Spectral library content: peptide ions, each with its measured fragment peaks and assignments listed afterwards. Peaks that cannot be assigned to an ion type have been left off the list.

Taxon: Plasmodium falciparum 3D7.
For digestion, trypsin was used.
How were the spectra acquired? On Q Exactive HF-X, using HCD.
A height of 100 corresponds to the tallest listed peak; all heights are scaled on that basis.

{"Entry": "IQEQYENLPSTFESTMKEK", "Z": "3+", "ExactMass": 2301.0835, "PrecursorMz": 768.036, "mzs": [1284.616, 242.150, 244.094, 642.810, 225.124, 371.193, 216.098, 999.473, 1187.564, 852.412, 407.153, 258.109, 723.367, 905.401, 404.251, 357.176, 1266.596, 1019.489, 1018.482], "intensities": [100, 43, 37, 23, 20, 19, 18, 17, 17, 16, 16, 15, 13, 13, 12, 10, 10, 9, 9], "assignment": ["y11", "b2", "internal EN", "y11^2+", "b2-NH3", "b3", "internal EN-CO", "y8", "y10", "y7", "internal YEN", "internal QE", "y6", "b7", "y3", "internal ENL", "y11-H2O", "b8 isotope", "b8"]}
Estimated confidence: 0.99

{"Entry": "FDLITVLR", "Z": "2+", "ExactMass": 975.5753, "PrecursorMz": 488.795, "mzs": [120.081, 86.097, 601.406, 263.104, 714.490, 235.109, 829.513, 175.120, 376.187, 387.273, 288.204, 72.082, 348.194, 328.226], "intensities": [100, 86, 55, 54, 46, 31, 24, 18, 18, 11, 9, 7, 4, 3], "assignment": ["imm. F", "imm. L/I", "y5", "b2", "y6", "a2", "y7", "y1", "b3", "y3", "y2", "imm. V", "a3", "internal LIT"]}
Estimated confidence: 0.99

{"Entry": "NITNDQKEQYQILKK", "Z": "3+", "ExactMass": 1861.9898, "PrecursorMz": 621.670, "mzs": [200.140, 129.103, 818.442, 147.113, 228.135, 275.208, 1049.596, 388.292, 216.098, 792.498, 809.920, 501.374, 331.127, 768.416, 920.560, 767.918, 589.348], "intensities": [100, 54, 38, 19, 16, 15, 10, 9, 9, 7, 7, 7, 7, 6, 6, 6, 4], "assignment": ["a2", "y1-H2O", "y13^2+", "y1", "b2", "y2", "y8", "y3", "internal TN", "y6", "y13-NH3^2+", "y4", "internal TND", "y12^2+ isotope", "y7", "y12^2+", "y9^2+"]}
Estimated confidence: 0.99